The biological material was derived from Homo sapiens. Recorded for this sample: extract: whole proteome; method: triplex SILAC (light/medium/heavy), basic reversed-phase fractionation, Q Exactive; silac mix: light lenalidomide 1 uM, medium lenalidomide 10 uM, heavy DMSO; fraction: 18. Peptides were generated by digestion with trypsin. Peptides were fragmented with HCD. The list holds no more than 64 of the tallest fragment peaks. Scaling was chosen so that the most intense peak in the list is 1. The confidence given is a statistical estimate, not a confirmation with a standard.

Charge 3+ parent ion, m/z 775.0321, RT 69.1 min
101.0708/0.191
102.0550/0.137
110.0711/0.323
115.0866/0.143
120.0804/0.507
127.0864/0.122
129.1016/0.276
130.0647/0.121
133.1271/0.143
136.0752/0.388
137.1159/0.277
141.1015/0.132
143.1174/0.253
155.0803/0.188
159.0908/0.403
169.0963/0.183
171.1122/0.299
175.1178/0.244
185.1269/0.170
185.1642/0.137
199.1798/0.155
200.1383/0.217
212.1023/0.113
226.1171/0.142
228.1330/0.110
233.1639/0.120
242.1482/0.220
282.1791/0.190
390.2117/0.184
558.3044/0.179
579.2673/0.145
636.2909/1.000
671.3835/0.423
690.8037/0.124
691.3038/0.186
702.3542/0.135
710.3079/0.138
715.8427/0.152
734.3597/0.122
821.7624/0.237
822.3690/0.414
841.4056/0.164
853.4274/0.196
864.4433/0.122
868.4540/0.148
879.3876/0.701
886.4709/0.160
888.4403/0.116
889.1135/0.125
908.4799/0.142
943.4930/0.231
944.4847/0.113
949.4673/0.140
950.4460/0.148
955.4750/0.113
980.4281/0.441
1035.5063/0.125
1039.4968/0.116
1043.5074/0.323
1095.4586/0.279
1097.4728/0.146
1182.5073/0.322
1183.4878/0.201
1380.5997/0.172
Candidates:
1) KNFPAIGGTGPTSDTGWGC(+57.02)MLR [secure]
Explained intensity: 60%
Protein: Cysteine protease ATG4B (ATG4B, Q9Y4P1)
Position in protein: 56-77
Peak identities:
  120.0804 imm F
  127.0864 int(GP-CO)
  141.1015 int(PA-CO)
  143.1174 int(IG-CO)
  155.0803 int(GP)
  159.0908 imm W
  169.0963 int(PA)
  171.1122 int(IG)
  175.1178 y1
  185.1269 int(AI)
  226.1171 b2-NH3
  228.1330 int(IGG)
  242.1482 int(AIG)
  282.1791 int(PAI)
  390.2117 b3
  558.3044 b5
  579.2673 y4
  636.2909 y5
  671.3835 b6
  690.8037 y12++
  691.3038 y12++ isotope
  710.3079 y13-H2O++
  822.3690 y6
  868.4540 b9-H2O
  879.3876 y7
  886.4709 b9
  943.4930 b10
  980.4281 y8
  1095.4586 y9
  1182.5073 y10
  1380.5997 y12